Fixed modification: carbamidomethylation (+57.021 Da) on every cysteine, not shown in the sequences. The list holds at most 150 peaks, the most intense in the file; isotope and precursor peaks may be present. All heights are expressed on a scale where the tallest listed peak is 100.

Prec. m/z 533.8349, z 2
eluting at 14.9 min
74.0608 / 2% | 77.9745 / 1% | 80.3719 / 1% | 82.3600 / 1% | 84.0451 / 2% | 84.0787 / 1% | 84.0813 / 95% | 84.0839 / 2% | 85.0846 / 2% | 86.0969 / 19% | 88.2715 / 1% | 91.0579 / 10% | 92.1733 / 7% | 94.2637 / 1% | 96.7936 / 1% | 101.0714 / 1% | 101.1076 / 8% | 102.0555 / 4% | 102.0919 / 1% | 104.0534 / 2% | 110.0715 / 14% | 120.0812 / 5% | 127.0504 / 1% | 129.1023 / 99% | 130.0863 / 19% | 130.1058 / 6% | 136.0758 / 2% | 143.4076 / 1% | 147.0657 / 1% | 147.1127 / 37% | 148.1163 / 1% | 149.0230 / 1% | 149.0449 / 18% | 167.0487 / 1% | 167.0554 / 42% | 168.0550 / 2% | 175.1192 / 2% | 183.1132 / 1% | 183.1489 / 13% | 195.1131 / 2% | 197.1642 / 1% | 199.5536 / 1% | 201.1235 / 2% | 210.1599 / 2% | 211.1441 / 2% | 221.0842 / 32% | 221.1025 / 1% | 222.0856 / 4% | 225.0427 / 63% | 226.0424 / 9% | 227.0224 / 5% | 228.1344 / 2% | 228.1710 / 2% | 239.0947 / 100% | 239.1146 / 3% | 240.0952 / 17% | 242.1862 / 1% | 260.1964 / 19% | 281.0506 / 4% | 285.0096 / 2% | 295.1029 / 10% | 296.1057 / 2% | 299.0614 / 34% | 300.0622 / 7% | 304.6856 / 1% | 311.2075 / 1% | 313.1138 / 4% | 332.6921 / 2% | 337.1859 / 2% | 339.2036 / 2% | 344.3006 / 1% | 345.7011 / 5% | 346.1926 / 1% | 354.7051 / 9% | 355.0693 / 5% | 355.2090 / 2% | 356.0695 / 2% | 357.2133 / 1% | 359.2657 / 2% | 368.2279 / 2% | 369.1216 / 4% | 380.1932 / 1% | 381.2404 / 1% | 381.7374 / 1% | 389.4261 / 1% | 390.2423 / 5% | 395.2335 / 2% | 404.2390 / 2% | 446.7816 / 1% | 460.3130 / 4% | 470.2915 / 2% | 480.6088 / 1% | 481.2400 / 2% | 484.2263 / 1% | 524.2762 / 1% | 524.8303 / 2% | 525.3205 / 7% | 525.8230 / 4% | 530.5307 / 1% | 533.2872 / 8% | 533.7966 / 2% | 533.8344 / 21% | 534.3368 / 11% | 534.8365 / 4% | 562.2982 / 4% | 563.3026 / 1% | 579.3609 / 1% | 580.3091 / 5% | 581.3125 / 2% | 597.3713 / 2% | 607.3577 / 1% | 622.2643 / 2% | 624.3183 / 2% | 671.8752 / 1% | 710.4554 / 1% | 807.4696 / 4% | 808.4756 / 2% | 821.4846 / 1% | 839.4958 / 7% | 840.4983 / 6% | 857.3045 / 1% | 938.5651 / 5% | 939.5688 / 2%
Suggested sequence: KVELHTVIK (confidence 99%)
Elemental formula: C49H87N13O13
Theoretical neutral mass: 1065.6546 Da
Mass error: +0.6 ppm
Matched intensity: 48%
Bonds covered: 8 of 8
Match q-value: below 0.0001
Taxon: Aliivibrio salmonicida
Residues the ladder does not order: none
Labelled peaks: 74.0608 (immonium T), 84.0451 (immonium E-H2O), 84.0813 (immonium K-NH3), 85.0846 (immonium K-NH3 isotope), 86.0969 (immonium L/I), 101.1076 (a1), 102.0555 (immonium E), 110.0715 (immonium H), 129.1023 (y1-H2O), 130.0863 (y1-NH3), 130.1058 (y1-H2O isotope), 147.1127 (y1), 148.1163 (y1 isotope), 210.1599 (b2-H2O), 211.1441 (b2-NH3), 228.1710 (b2), 242.1862 (y2-H2O), 260.1964 (y2), 339.2036 (b3-H2O), 345.7011 (b6-H2O++), 346.1926 (b6-NH3++), 354.7051 (b6++), 355.2090 (b6++ isotope), 357.2133 (b3), 359.2657 (y3), 380.1932 (ELH internal), 395.2335 (b7-H2O++), 404.2390 (b7++), 460.3130 (y4), 481.2400 (ELHT internal), 524.8303 (p-H2O++), 525.3205 (p-NH3++), 525.8230 (p-NH3++ isotope), 533.8344 (p++), 534.3368 (p++ isotope), 534.8365 (p++ 2nd isotope), 579.3609 (y5-H2O), 597.3713 (y5), 607.3577 (b5), 710.4554 (y6), 807.4696 (b7), 808.4756 (b7 isotope), 821.4846 (y7-H2O), 839.4958 (y7), 840.4983 (y7 isotope), 938.5651 (y8), 939.5688 (y8 isotope)

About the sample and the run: Taxonomy: Aliivibrio salmonicida LFI1238. Experimental condition: strain: LFI1238; medium: minimal medium with 1% beta-chitin as sole carbon source; time: mid-exponential phase. Digest: trypsin. Spectra were recorded on Q Exactive using HCD fragmentation.